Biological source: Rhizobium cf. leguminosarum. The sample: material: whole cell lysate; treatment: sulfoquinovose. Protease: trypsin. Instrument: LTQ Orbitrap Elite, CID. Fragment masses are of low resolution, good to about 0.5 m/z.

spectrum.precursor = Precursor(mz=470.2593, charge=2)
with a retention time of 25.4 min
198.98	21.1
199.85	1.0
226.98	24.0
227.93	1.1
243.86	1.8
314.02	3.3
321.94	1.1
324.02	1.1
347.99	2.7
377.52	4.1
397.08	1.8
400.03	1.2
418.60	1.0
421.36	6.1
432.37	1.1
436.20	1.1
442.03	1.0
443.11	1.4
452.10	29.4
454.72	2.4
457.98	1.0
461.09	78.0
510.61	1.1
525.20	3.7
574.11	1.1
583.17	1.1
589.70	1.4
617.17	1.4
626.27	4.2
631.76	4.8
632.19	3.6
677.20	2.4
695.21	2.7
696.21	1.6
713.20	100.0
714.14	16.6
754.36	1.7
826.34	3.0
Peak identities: 525.20 = y5, 626.27 = y6 +T, 713.20 = y7 +S, 826.34 = y8 +L, 226.98 = b2 +LL, 314.02 = b3 +S, 695.21 = y7-H2O, 198.98 = a2, 461.09 = parent-H2O++, 714.14 = y7 M+1
Peptide call: LLSTGGTYK
Estimated confidence: 0.95
Calculated mass: 938.5073 Da; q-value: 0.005; Order taken from the database: G5-K9